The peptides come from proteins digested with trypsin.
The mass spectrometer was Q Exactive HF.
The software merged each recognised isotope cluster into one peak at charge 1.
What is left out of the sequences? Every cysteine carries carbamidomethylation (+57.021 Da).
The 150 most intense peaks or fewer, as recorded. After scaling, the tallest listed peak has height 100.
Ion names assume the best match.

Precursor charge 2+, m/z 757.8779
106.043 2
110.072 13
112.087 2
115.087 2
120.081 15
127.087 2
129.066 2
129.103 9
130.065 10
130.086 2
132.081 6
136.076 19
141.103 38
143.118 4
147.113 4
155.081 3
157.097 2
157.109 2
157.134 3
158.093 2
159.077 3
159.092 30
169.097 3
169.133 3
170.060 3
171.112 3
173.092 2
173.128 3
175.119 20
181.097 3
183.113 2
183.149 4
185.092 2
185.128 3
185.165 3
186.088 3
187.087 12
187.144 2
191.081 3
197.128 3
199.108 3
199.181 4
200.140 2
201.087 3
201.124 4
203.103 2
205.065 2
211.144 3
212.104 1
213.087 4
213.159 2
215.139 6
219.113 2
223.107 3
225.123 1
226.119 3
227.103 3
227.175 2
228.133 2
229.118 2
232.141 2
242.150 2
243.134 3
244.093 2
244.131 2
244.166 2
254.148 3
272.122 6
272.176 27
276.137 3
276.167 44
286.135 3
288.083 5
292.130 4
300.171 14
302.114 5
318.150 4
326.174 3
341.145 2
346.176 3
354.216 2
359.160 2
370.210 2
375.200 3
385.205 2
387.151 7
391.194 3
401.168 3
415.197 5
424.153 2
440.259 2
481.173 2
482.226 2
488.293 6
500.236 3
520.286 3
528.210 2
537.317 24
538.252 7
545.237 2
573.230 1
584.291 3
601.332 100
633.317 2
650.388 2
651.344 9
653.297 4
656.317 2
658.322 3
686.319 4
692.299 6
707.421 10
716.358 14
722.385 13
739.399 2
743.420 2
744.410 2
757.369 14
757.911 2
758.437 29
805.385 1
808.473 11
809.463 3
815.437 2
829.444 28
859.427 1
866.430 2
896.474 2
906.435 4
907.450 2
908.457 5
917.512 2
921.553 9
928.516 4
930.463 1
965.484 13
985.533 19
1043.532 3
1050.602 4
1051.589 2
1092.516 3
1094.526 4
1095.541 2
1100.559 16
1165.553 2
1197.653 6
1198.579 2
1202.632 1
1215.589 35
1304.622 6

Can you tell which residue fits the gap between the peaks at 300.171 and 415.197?
A gap of 115.026 fits aspartate (D), residue mass 115.027.

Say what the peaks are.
{"175.12": "y1 +R", "276.17": "y2 +T", "391.19": "y3 +D", "601.33": "y5 +PL", "716.36": "y6 +D", "829.44": "y7 +I", "928.52": "y8 +V", "985.53": "y9 +G", "1100.56": "y10 +D", "1215.59": "y11 +D", "300.17": "b2 +LW", "415.20": "b3 +D", "686.32": "b6 +DGV", "157.11": "y1-H2O", "158.09": "y1-NH3", "272.18": "a2", "658.32": "a6", "129.10": "GV-CO internal", "157.10": "GV internal", "183.15": "PL-CO internal", "185.09": "DP-CO internal", "185.17": "VI-CO internal", "201.12": "ID-CO internal", "211.14": "PL internal", "213.09": "DP internal", "213.16": "VI internal", "229.12": "ID internal", "288.08": "DDG internal", "302.11": "WD internal", "326.17": "IDP internal", "387.15": "DDGV internal", "112.09": "immonium R-NH3", "159.09": "immonium W"}

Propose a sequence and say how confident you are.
{"LWDDGVIDPLDTR": 0.99}

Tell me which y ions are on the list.
y1, y2, y3, y5, y6, y7, y8, y9, y10 and y11.

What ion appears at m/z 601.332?
mz=601.332; ion=y5; description=the last 5 residues (PLDTR), charge 1+